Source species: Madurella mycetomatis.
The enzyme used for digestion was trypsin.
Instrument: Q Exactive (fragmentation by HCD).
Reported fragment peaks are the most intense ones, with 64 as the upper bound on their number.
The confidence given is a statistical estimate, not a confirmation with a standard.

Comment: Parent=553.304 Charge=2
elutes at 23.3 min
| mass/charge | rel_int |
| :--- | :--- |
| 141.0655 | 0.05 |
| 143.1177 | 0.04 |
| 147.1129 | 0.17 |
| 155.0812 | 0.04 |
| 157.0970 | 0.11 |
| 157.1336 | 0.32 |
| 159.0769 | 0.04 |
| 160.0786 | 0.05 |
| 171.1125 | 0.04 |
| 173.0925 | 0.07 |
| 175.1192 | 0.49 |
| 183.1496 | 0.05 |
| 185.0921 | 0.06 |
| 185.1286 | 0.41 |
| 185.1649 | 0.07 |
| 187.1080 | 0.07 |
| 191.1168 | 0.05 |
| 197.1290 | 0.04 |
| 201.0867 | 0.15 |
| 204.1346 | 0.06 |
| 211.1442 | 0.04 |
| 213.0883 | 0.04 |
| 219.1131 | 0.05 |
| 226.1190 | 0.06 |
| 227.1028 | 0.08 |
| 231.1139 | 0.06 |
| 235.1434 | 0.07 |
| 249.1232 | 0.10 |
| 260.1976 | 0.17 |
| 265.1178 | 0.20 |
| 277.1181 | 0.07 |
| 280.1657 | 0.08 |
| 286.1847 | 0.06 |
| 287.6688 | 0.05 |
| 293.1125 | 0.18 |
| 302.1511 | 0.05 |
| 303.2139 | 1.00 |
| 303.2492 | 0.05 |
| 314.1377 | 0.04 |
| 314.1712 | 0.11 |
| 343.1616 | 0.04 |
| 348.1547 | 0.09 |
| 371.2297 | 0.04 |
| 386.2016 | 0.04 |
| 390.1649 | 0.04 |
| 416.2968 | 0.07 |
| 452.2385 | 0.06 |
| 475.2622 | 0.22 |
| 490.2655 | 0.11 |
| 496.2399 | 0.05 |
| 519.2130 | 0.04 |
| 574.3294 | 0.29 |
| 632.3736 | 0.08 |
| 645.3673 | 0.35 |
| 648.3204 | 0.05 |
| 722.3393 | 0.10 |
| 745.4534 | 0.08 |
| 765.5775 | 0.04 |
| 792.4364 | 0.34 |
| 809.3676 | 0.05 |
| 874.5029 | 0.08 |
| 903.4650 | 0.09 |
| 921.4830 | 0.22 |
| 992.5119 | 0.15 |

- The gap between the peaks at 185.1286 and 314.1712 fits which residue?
  The spacing of 129.0426 matches glutamate (E), whose residue mass is 129.0426.

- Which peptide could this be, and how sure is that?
  LAEFAVGDKR
Confidence: 0.99

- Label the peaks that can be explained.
  143.1177,AV-28 internal
157.0970,VG internal
157.1336,a2
171.1125,AV internal
173.0925,AE-28 internal
175.1192,y1
185.1286,b2
191.1168,FA-28 internal
201.0867,AE internal
219.1131,FA internal
249.1232,EF-28 internal
277.1181,EF internal
286.1847,y2-17
287.6688,y5^2
303.2139,y2
314.1712,b3
343.1616,AVGD internal
348.1547,AEF internal
452.2385,y8-18^2
475.2622,y4
574.3294,y5
645.3673,y6
792.4364,y7
903.4650,y8-18
921.4830,y8
992.5119,y9